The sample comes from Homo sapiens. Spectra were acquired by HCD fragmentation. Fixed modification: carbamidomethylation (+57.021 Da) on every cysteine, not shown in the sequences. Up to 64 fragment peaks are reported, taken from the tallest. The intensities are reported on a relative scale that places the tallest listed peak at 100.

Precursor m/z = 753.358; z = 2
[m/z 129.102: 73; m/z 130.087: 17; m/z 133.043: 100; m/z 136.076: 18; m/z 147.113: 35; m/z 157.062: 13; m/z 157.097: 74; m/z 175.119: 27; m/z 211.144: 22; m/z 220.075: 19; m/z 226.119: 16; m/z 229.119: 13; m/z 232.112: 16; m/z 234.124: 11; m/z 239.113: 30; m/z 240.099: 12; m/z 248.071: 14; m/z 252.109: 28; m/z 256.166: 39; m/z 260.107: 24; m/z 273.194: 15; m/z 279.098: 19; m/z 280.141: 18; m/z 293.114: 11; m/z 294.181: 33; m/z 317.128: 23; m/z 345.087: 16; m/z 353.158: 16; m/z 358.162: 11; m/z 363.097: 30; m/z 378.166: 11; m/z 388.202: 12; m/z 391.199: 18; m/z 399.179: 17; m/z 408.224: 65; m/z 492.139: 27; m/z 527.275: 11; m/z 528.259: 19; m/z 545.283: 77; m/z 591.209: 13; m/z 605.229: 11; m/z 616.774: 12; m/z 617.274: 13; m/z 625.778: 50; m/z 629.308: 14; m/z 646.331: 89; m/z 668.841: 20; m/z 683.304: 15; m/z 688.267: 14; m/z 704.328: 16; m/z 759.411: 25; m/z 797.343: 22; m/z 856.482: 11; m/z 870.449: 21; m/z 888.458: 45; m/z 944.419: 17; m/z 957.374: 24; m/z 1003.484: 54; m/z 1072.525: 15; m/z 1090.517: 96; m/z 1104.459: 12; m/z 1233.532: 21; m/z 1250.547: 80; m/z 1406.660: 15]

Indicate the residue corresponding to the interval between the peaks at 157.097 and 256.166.
Difference 99.069, in line with valine (V) (residue mass 99.068).

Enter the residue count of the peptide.
13 residues long.

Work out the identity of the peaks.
[(129.102, "a2"), (130.087, "y1-NH3"), (133.043, "imm C(cam)"), (147.113, "y1"), (157.097, "b2"), (220.075, "internal CS-CO"), (232.112, "internal VC-CO"), (239.113, "internal TH"), (248.071, "internal CS"), (252.109, "internal HN"), (256.166, "b3"), (260.107, "internal VC"), (294.181, "y2"), (317.128, "internal GVC"), (345.087, "internal CSD-H2O"), (353.158, "internal THN"), (358.162, "internal DEL"), (363.097, "internal CSD"), (391.199, "y3-NH3"), (399.179, "internal HNF"), (408.224, "y3"), (492.139, "internal CSDE"), (527.275, "y4-H2O"), (528.259, "y4-NH3"), (545.283, "y4"), (616.774, "y10-H2O²⁺"), (617.274, "y10-H2O²⁺+i"), (625.778, "y10²⁺"), (629.308, "y5-NH3"), (646.331, "y5"), (759.411, "y6"), (870.449, "y7-H2O"), (888.458, "y7"), (1003.484, "y8"), (1090.517, "y9"), (1233.532, "y10-NH3"), (1250.547, "y10")]

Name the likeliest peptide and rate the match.
VGVCSDELTHNFK [0.99]

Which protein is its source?
Choline-phosphate cytidylyltransferase A (PCYT1A, P49585), residues 110 to 122.